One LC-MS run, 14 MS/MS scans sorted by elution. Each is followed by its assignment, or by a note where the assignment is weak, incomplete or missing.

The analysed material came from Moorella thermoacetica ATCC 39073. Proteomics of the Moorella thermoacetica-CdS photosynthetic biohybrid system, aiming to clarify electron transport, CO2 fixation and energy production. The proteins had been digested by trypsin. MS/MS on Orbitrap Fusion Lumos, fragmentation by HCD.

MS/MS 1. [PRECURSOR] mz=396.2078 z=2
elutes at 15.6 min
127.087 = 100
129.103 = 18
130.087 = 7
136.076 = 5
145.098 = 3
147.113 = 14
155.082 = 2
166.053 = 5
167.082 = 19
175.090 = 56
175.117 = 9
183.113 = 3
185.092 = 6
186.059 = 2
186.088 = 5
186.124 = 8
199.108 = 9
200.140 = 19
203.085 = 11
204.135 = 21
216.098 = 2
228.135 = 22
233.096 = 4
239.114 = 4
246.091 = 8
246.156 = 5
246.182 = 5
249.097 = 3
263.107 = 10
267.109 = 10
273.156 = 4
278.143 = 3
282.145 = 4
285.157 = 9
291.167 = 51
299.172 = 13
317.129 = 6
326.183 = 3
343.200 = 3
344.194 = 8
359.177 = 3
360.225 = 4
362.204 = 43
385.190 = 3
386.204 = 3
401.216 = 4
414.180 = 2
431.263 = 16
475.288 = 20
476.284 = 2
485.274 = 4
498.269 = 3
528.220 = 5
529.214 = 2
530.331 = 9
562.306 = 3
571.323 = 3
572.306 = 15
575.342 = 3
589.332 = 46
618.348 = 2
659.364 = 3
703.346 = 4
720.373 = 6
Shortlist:
  AMNLASGK [99%]
Peptide ends: one end was not made by the enzyme
Interpreted peaks: 129.103: y_1-H2O, 130.087: y_1-NH3, 147.113: y_1, 175.090: a_2, 186.124: y_2-H2O, 200.140: int NL-CO, 203.085: b_2, 204.135: y_2, 216.098: int ASG, 228.135: int NL, 246.091: int MN, 273.156: y_3-H2O, 291.167: y_3, 299.172: int NLA, 317.129: b_3, 344.194: y_4-H2O, 359.177: int MNL, 362.204: y_4, 386.204: int NLAS, 475.288: y_5, 571.323: y_6-H2O, 572.306: y_6-NH3, 589.332: y_6, 703.346: y_7-NH3, 720.373: y_7

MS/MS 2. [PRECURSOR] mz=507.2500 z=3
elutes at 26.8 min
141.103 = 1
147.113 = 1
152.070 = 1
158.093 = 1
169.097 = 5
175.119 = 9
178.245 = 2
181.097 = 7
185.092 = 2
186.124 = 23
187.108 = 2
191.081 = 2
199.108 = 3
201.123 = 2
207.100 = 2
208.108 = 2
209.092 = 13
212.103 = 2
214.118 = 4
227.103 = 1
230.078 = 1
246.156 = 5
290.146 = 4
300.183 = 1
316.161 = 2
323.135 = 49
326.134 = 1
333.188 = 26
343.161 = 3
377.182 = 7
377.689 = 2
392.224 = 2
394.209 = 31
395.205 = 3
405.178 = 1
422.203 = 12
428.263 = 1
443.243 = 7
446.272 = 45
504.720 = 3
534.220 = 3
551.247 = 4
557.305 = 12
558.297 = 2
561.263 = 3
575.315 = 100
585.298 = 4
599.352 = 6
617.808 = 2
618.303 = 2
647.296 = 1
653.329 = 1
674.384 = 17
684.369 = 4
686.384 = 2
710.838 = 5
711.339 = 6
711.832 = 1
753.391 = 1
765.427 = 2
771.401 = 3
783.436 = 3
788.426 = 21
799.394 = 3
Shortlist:
  VN[Deamidated]ALIGTSSDRDDR [80%]
Interpreted peaks: 158.093: y_1-NH3, 175.119: y_1, 187.108: a_2, 290.146: y_2, 405.178: y_3, 504.720: y_9++, 558.297: b_11++, 561.263: y_10++, 617.808: y_11++, 653.329: y_12++, 710.838: y_13++, 711.339: y_13++ M+1

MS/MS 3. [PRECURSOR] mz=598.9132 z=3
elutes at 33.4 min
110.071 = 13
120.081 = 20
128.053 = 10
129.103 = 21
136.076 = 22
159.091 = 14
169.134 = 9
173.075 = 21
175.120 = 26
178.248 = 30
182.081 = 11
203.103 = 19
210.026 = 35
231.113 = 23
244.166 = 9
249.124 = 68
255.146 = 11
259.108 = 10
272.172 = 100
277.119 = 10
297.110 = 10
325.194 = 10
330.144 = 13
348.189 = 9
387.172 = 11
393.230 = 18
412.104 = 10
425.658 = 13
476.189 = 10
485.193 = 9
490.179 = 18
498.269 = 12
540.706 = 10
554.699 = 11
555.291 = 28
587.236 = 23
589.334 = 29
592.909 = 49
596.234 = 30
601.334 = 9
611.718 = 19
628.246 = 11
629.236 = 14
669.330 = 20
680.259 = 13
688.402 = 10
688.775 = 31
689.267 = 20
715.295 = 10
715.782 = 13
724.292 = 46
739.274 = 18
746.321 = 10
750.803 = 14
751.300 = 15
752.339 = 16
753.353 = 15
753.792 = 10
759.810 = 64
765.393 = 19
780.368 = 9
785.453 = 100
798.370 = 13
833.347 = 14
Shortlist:
  EFAAGQPEEENGPEPR plus a calcium ion in place of two protons (+37.947 Da), site not determined [90%]
Interpreted peaks: 120.081: F immonium, 175.120: y_1, 249.124: a_2, 255.146: y_2-NH3, 259.108: b_2-H2O, 272.172: y_2, 277.119: b_2, 330.144: b_3-H2O, 498.269: y_4, 555.291: y_5, 592.909: parent-H2O+++, 596.234: y_10++, 669.330: y_6, 680.259: y_12-NH3++, 688.775: y_12++, 715.295: y_13-H2O++, 715.782: y_13-NH3++, 724.292: y_13++, 750.803: y_14-H2O++, 751.300: y_14-NH3++, 759.810: y_14++, 780.368: y_7-H2O, 798.370: y_7, 833.347: y_15++

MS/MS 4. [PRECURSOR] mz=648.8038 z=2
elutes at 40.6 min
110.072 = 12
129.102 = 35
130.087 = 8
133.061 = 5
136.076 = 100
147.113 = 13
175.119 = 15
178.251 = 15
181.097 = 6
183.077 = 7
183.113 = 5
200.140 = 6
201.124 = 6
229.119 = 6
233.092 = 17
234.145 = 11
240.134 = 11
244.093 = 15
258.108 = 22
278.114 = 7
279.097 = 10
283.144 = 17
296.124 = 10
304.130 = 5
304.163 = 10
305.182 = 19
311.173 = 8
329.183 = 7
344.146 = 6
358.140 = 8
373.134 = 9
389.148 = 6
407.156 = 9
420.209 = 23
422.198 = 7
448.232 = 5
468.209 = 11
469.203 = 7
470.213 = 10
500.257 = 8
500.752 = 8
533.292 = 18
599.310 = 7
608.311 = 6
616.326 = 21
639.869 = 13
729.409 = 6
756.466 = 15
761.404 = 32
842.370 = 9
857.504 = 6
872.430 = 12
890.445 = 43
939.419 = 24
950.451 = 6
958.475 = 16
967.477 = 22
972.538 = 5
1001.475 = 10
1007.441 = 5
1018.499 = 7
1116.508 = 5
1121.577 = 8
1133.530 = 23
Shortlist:
  YN[Deamidated]QEIDIDASK [95%]
Interpreted peaks: 129.102: y_1-H2O, 130.087: y_1-NH3, 136.076: Y immonium, 147.113: y_1, 201.124: int ID-CO, 229.119: int ID, 234.145: y_2, 244.093: int N[Deamidated]Q, 258.108: int QE, 279.097: b_2, 305.182: y_3, 344.146: int DID, 373.134: int N[Deamidated]QE, 389.148: b_3-H2O, 407.156: b_3, 420.209: y_4, 500.752: y_9-H2O++, 533.292: y_5, 761.404: y_7, 872.430: y_8-H2O, 890.445: y_8, 1001.475: y_9-NH3, 1018.499: y_9, 1116.508: y_10-NH3, 1133.530: y_10

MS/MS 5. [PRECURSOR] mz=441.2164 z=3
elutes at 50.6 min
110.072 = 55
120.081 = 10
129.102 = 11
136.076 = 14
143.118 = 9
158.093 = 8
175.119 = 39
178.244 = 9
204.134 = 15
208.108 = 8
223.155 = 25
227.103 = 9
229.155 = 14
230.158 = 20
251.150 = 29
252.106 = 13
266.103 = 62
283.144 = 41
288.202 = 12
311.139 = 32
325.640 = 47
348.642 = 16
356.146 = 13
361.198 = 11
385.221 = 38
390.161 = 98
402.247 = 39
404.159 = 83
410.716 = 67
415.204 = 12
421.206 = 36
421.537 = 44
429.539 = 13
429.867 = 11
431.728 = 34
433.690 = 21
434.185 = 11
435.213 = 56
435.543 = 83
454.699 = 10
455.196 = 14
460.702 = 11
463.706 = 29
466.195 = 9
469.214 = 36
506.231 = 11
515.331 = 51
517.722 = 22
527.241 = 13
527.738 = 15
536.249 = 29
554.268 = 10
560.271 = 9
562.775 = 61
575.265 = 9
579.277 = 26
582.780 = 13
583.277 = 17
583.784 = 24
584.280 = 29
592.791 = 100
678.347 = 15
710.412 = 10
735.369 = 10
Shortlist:
  HLQNFELNLR with a calcium ion in place of two protons (+37.947 Da) (unlocalised) [90%]
Source protein: Xylose isomerase (Moth_2026, Q2RGW7); Taxon: Moorella thermoacetica
Interpreted peaks: 110.072: H immonium, 120.081: F immonium, 158.093: y_1-NH3, 175.119: y_1, 223.155: a_2, 251.150: b_2, 288.202: y_2, 361.198: b_3-H2O, 385.221: y_3-NH3, 402.247: y_3, 404.159: b_6++, 435.213: parent-H2O+++, 435.543: parent-NH3+++, 460.702: b_7++, 463.706: y_7-NH3++, 515.331: y_4, 517.722: b_8++, 527.241: y_8-H2O++, 527.738: y_8-NH3++, 536.249: y_8++, 583.784: y_9-H2O++, 584.280: y_9-NH3++, 592.791: y_9++

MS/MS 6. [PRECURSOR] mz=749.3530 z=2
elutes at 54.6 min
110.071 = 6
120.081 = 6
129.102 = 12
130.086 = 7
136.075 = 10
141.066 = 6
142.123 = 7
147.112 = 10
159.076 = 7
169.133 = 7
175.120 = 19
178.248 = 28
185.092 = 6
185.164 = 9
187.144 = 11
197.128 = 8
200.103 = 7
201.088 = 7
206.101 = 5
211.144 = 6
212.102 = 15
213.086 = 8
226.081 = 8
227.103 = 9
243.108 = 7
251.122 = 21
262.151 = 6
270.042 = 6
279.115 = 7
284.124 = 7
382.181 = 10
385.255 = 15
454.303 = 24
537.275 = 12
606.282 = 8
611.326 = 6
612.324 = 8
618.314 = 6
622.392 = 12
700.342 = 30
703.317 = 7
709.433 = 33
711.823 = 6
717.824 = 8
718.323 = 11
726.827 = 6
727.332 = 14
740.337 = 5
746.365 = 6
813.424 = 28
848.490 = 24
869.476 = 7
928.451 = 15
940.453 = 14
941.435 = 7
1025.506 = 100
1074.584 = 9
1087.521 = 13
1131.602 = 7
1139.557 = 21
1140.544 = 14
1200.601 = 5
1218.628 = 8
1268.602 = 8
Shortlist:
  GTAQN[Deamidated]PDIYFQSR [70%]
  GTAQ[Deamidated]NPDIYFQSR [25%]
Localization is not certain.
Interpreted peaks (top candidate): 120.081: F immonium, 136.075: Y immonium, 141.066: b_2-H2O, 159.076: b_2, 175.120: y_1, 212.102: b_3-H2O, 262.151: y_2, 537.275: y_4, 700.342: y_5, 740.337: parent-H2O++, 813.424: y_6, 928.451: y_7, 1025.506: y_8, 1140.544: y_9, 1268.602: y_10

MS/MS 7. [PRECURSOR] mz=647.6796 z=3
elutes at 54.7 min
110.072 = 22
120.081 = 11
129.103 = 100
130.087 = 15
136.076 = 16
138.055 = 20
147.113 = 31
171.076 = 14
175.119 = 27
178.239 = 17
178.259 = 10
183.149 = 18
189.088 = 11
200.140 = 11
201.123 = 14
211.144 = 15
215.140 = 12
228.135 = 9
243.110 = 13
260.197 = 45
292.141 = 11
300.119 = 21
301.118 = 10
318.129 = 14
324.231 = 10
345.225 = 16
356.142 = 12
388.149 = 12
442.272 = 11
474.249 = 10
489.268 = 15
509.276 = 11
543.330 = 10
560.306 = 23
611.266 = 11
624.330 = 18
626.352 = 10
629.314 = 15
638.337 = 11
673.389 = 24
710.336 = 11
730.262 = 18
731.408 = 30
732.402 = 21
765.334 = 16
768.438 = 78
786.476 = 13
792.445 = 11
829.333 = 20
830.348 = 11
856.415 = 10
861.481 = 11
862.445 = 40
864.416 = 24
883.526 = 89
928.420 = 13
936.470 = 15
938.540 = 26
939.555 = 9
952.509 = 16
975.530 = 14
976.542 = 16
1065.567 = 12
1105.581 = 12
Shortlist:
  AM[Oxidation]HAGMDVVKPLLAGGDIK as its M+2 isotope [98%]
Interpreted peaks: 110.072: H immonium, 129.103: y_1-H2O, 130.087: y_1-NH3, 147.113: y_1, 260.197: y_2, 292.141: b_3-CH4SO, 324.231: int PLL, 356.142: b_3, 442.272: y_9++, 489.268: y_5, 560.306: y_6, 673.389: y_7, 730.262: b_7, 765.334: b_8-CH4SO, 786.476: y_8, 792.445: y_16++, 829.333: b_8, 883.526: y_9

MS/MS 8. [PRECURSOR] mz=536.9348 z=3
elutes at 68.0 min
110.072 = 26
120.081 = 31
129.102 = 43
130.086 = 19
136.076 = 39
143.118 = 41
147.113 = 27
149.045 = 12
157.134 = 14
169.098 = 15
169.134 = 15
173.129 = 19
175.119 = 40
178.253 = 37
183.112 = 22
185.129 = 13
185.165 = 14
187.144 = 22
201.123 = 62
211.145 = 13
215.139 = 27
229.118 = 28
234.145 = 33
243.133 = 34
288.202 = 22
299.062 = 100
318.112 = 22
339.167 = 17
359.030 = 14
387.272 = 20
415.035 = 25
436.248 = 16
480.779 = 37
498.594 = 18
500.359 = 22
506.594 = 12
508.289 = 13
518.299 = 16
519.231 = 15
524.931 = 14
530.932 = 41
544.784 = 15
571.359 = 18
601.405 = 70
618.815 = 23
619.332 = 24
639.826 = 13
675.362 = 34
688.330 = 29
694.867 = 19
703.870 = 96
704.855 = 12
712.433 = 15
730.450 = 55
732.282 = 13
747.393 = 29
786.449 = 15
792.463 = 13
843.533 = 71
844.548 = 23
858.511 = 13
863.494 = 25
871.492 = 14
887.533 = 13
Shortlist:
  DSGLDVVVGLRPESK with a calcium ion in place of two protons (+37.947 Da) (unlocalised) [90%]
Interpreted peaks: 129.102: y_1-H2O, 130.086: y_1-NH3, 147.113: y_1, 234.145: y_2, 498.594: y_14+++, 530.932: parent-H2O+++, 618.815: y_11++, 675.362: y_12++, 688.330: b_13++, 694.867: y_13-H2O++, 703.870: y_13++, 747.393: y_14++, 786.449: y_7

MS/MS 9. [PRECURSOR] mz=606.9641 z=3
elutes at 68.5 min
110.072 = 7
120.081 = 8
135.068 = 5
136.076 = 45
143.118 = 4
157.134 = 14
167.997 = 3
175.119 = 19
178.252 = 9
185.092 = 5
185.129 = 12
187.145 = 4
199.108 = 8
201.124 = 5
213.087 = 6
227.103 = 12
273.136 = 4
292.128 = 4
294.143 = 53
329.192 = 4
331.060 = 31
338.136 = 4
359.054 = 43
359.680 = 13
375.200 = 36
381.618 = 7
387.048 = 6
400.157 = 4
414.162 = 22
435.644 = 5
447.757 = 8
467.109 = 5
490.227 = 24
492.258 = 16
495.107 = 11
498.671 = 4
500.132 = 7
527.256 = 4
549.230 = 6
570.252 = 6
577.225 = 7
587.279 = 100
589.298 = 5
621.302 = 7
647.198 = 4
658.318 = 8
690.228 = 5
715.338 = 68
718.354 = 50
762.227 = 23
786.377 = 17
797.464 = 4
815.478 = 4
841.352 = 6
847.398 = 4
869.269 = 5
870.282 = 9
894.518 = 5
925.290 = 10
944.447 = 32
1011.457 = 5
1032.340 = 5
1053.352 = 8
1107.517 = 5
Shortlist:
  ALLPSNDYPEPEYGPR as its M+1 isotope [99%]
Interpreted peaks: 136.076: Y immonium, 157.134: a_2, 175.119: y_1, 185.129: b_2, 329.192: y_3, 359.680: y_6++, 414.162: int PSND, 492.258: y_4, 577.225: int PSNDY, 621.302: y_5, 718.354: y_6, 847.398: y_7, 944.447: y_8, 1107.517: y_9

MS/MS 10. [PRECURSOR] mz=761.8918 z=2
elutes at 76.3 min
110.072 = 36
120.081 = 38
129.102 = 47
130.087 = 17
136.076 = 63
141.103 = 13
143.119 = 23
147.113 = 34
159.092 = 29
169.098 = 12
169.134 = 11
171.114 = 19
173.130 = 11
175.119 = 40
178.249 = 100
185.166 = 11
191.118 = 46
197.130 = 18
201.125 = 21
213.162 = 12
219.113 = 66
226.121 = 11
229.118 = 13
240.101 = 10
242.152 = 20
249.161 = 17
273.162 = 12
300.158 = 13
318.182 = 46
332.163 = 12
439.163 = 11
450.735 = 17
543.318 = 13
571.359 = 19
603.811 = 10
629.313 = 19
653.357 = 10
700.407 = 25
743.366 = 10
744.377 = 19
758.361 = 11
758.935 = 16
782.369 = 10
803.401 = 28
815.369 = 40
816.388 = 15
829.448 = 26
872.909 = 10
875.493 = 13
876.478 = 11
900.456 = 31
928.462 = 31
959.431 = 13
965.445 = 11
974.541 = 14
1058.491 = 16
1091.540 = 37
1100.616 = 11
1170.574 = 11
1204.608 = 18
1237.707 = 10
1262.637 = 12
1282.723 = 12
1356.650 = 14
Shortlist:
  AFVLYLGEHDMVK as its M+1 isotope [99%]
Interpreted peaks: 110.072: H immonium, 120.081: F immonium, 129.102: y_1-H2O, 130.087: y_1-NH3, 136.076: Y immonium, 147.113: y_1, 191.118: a_2, 219.113: b_2, 300.158: int LGE, 318.182: b_3, 629.313: y_5, 758.361: y_6, 815.369: y_7, 928.462: y_8, 1091.540: y_9, 1204.608: y_10

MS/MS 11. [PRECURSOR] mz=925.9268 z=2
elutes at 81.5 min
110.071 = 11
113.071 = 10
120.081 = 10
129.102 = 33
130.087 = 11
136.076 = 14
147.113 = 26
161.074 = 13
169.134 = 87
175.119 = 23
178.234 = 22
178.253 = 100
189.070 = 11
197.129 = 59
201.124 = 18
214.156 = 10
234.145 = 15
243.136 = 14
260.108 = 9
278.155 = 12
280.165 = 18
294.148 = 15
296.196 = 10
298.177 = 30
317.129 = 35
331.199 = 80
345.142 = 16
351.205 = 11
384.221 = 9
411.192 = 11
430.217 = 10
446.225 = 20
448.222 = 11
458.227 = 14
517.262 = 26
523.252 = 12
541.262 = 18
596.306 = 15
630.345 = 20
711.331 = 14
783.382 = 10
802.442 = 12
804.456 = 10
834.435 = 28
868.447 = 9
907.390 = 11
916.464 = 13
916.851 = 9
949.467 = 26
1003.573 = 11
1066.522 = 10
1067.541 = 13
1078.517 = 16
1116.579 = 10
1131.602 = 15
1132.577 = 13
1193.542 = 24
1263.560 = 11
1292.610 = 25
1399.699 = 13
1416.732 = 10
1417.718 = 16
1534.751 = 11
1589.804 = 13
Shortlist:
  GMQLEVDEDGFIADPSK [99%]
Source protein: DsrC-like protein (Moth_1632, Q2RI05); Taxon: Moorella thermoacetica; Peptide ends: one end was not made by the enzyme
Interpreted peaks: 120.081: F immonium, 129.102: y_1-H2O, 130.087: y_1-NH3, 147.113: y_1, 161.074: a_2, 189.070: b_2, 234.145: y_2, 317.129: b_3, 331.199: y_3, 430.217: b_4, 446.225: y_4, 517.262: y_5, 630.345: y_6, 711.331: y_13++, 834.435: y_8, 949.467: y_9, 1078.517: y_10, 1193.542: y_11, 1292.610: y_12, 1534.751: y_14

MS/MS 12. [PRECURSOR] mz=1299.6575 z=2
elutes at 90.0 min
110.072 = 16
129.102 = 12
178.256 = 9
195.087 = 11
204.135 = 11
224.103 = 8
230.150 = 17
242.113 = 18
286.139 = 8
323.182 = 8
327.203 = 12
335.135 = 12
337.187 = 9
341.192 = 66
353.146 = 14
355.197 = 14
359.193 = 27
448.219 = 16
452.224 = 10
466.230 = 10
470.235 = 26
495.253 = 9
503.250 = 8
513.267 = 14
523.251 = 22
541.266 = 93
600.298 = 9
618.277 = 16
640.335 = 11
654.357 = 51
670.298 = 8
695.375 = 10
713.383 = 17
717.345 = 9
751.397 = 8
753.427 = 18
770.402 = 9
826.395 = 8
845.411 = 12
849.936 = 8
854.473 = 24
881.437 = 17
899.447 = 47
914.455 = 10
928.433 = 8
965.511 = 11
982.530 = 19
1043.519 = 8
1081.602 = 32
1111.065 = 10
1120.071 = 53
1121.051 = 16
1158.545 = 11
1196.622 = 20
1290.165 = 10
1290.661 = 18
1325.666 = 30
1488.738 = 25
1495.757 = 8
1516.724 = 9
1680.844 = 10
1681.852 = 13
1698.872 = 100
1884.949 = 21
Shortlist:
  TKEPGSLGEPLYEDVQTVLAEHGK as its M+1 isotope [99%]
Source protein: Pyruvate:ferredoxin oxidoreductase (Moth_0064, Q2RMD6); Taxon: Moorella thermoacetica
Interpreted peaks: 110.072: H immonium, 129.102: y_1-H2O, 195.087: int HG, 204.135: y_2, 224.103: int PGS-H2O, 230.150: b_2, 242.113: int PGS, 323.182: y_3-H2O, 337.187: int KEP-H2O, 341.192: y_3, 355.197: int KEP, 359.193: b_3, 452.224: y_4-H2O, 470.235: y_4, 495.253: b_5-H2O, 503.250: int EPLY, 513.267: b_5, 541.266: y_5, 600.298: b_6, 618.277: int PLYED, 654.357: y_6, 695.375: b_7-H2O, 713.383: b_7, 717.345: int PLYEDV, 753.427: y_7, 770.402: b_8, 849.936: y_15++, 854.473: y_8, 881.437: b_9-H2O, 899.447: b_9, 914.455: y_16++, 965.511: y_9-NH3, 982.530: y_9, 1081.602: y_10, 1111.065: y_21-H2O++, 1120.071: y_21++, 1196.622: y_11, 1290.165: parent-H2O++, 1290.661: parent-NH3++, 1325.666: y_12, 1488.738: y_13, 1516.724: b_14, 1680.844: y_15-H2O, 1681.852: y_15-NH3, 1698.872: y_15, 1884.949: y_17

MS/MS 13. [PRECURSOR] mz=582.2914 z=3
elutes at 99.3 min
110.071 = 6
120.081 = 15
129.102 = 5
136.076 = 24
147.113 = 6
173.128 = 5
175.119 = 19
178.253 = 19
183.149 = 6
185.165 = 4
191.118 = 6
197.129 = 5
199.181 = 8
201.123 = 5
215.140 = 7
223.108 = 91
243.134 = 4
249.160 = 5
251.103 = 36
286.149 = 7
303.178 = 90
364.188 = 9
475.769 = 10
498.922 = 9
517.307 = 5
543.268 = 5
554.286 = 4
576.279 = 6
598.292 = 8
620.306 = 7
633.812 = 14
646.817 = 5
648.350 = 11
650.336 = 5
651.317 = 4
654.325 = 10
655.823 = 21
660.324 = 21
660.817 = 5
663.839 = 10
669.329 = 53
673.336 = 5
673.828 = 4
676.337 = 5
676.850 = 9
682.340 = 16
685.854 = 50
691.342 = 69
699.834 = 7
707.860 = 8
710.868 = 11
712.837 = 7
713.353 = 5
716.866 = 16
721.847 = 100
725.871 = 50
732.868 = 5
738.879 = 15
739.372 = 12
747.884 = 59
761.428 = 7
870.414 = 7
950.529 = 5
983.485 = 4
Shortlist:
  SYIAAGAAAISVLTDQR with a calcium ion in place of two protons (+37.947 Da); the site is not settled [30%]
Interpreted peaks: 136.076: Y immonium, 173.128: int IS-CO, 175.119: y_1, 197.129: int LT-H2O, 201.123: int IS, 215.140: int LT, 223.108: a_2, 251.103: b_2, 286.149: y_2-NH3, 303.178: y_2, 364.188: b_3, 498.922: y_15+++, 620.306: y_12++, 646.817: y_13-H2O++, 655.823: y_13++, 682.340: y_14-H2O++, 691.342: y_14++, 738.879: y_15-H2O++, 739.372: y_15-NH3++, 747.884: y_15++

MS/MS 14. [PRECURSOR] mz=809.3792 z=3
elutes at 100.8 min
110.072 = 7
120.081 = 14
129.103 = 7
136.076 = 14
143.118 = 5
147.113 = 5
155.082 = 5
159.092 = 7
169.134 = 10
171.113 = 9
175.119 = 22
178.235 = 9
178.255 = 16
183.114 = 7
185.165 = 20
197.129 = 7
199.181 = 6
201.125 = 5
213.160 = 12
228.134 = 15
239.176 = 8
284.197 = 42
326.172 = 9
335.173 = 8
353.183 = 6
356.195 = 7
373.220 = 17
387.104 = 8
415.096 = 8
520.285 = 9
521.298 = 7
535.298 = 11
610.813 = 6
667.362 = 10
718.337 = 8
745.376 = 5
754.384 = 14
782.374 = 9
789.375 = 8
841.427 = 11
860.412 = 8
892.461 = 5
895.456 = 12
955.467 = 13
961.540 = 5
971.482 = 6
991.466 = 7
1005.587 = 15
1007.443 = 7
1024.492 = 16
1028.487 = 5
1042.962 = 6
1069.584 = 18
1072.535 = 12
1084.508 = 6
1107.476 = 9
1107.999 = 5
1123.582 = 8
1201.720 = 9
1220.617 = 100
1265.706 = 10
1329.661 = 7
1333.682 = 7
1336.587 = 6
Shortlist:
  VLEASGAELEWEVMAAGEGAQEK plus a sodium ion in place of a proton (+21.982 Da), site not determined [40%]
Interpreted peaks: 129.103: y_1-H2O, 147.113: y_1, 159.092: W immonium, 185.165: a_2, 213.160: b_2, 718.337: y_7, 789.375: y_8, 860.412: y_9, 1007.443: y_19++, 1042.962: y_20++, 1107.476: y_21++, 1336.587: b_12